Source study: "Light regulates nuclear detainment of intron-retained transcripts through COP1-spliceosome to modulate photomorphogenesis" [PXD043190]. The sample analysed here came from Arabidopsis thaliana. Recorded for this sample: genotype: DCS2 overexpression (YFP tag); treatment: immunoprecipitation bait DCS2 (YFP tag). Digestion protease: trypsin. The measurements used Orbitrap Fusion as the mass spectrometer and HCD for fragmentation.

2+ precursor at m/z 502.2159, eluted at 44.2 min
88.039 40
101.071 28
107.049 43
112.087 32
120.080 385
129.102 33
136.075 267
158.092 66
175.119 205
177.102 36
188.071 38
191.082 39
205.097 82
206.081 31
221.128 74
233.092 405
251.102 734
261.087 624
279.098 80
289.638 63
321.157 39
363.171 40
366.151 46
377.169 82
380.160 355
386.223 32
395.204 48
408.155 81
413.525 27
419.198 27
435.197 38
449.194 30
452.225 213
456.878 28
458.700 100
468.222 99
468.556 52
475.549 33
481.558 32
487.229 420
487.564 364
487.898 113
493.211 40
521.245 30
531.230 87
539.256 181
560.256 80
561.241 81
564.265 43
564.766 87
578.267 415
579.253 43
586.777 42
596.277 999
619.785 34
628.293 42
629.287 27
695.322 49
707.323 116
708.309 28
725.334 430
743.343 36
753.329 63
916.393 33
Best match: none found